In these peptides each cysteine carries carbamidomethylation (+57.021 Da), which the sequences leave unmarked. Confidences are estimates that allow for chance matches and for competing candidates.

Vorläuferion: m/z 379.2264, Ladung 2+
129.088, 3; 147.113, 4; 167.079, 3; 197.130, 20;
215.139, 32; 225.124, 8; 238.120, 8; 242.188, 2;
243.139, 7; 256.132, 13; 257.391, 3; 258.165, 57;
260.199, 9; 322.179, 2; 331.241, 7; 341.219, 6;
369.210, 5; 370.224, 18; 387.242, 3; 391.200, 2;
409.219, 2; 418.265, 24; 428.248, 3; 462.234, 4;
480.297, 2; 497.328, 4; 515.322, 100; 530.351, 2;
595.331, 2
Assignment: ELPSALK (prob. 85%)
Formula: C34H60N8O11
Monoisotopic mass: 756.4382 Da
Explained intensity: 83%
Cleavages seen: 5 of 6
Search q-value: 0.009
Matched peaks: y1 = 147.113 | a2 = 215.139 | b2-18 = 225.124 | internal PSA-18 = 238.120 | y2-18 = 242.188 | b2 = 243.139 | internal PSA = 256.132 | y5^2 = 258.165 | y2 = 260.199 | b3-18 = 322.179 | y3 = 331.241 | parent-18^2 = 370.224 | y4 = 418.265 | y5 = 515.322

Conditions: The sample originates from Mus musculus. Sample details: material: kidney. Digestion protease: trypsin. Measurements were performed with TripleTOF 5600 as the instrument.